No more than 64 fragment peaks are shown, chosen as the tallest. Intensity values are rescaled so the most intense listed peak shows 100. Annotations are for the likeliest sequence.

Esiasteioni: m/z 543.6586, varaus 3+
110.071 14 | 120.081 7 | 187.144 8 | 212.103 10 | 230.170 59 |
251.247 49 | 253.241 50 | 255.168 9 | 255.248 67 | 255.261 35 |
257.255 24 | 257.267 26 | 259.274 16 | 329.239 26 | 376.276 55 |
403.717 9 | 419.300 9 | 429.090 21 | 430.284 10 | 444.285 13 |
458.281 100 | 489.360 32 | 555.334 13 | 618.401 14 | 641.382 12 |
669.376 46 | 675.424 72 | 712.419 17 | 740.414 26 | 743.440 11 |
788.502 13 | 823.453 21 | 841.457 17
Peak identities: 376.28 y1 +K(+229.16); 489.36 y2 +I; 618.40 y3 +E; 675.42 y4 +G; 788.50 y5 +I; 329.24 b1 +(+229.16)-V; 458.28 b2 +E; 555.33 b3 +P; 669.38 b4 +N; 740.41 b5 +A; 841.46 b6 +T; 823.45 b6-H2O; 430.28 a2; 641.38 a4; 712.42 a5; 212.10 internal PN; 230.17 whole tag
Top hit: (+229.16)-VEPNATIGEIK(+229.16)
Confidence: very strong, 99%
Theoretical neutral mass: 1627.9551 Da
Error: -0.7 ppm
Explained intensity: 59%
Cleavages seen: 10 of 10
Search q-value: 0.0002
Source protein: Very-long-chain enoyl-CoA reductase (A0A3Q2DYF0)
Measured neutral mass: 1627.954 Da

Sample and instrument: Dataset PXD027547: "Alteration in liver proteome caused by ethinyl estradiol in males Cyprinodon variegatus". Material from Cyprinodon variegatus was analysed. Sample conditions: run type: fraction series; material: liver; sex: male; TMT mix: 5 ethinyl estradiol 100 ng/L pools and 5 solvent control (DMSO) pools; time: 7 days exposure. The digest was prepared with trypsin. Instrument used: LTQ Orbitrap Elite.